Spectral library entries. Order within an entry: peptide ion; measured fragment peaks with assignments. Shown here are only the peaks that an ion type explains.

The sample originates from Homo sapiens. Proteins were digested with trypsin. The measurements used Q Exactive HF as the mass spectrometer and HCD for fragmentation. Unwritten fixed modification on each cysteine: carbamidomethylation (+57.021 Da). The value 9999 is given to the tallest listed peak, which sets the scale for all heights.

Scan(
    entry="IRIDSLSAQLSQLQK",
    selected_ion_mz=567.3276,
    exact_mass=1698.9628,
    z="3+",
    mz=[603.347, 767.442, 716.431, 698.421, 785.452, 585.337, 856.488, 984.548, 827.465, 216.098, 670.426, 388.256, 258.145, 329.182, 275.172, 242.150, 844.489, 257.161, 757.458, 129.103, 498.305, 200.103, 253.166, 956.554, 311.172, 147.113, 413.744, 915.525, 130.087, 201.124, 393.229, 826.475, 516.316, 270.193, 384.226, 159.077, 131.082, 214.155, 680.407, 838.478],
    intensity=[9999, 9813, 8407, 8232, 7914, 7714, 4912, 4787, 4631, 4443, 4289, 3928, 3925, 3598, 3217, 2678, 2590, 2531, 2439, 2206, 2129, 2059, 1948, 1684, 1667, 1437, 1428, 1260, 1214, 1201, 1161, 1116, 1050, 1014, 1000, 937, 930, 912, 875, 873],
    ion=["y5", "b7-H2O", "y6", "b6", "b7", "b5", "b8", "b9", "y7-NH3", "internal-SQ", "a6", "y3", "y2-NH3", "internal-QLS", "y2", "internal-QL", "y7", "y2-H2O", "a7", "y1-H2O", "b4", "internal-AQ", "b2-NH3", "a9", "internal-QLS-H2O", "y1", "y7-H2O²⁺", "y8", "y1-NH3", "internal-SL", "b7²⁺", "y7-H2O", "y4", "b2", "b7-H2O²⁺", "internal-SA", "internal-SA-CO", "internal-QL-CO", "b6-H2O", "b8-H2O"]
)
Certainty: near certain, 99%

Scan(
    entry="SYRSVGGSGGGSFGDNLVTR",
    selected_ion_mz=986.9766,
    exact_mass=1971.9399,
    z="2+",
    mz=[602.364, 1371.593, 1380.656, 978.480, 175.119, 977.969, 1566.745, 1480.728, 259.141, 1479.720, 1485.655, 407.204, 276.167, 774.408, 853.416, 390.179, 965.456, 743.326, 593.307, 1179.584, 921.486, 1199.532, 358.208],
    intensity=[9999, 8181, 5144, 3626, 2692, 2386, 1981, 1547, 1484, 1378, 1337, 1321, 1255, 1255, 739, 697, 614, 613, 599, 581, 563, 553, 553],
    ion=["y5", "b15", "y15", "p-NH3²⁺", "y1", "p-H2O²⁺", "y17", "y16 isotope", "y2-NH3", "y16", "b16", "b3", "y2", "y7", "y18-NH3²⁺", "b3-NH3", "b11", "b16²⁺", "b5", "y12", "y8", "b13", "y3-NH3"]
)
Certainty: near certain, 99%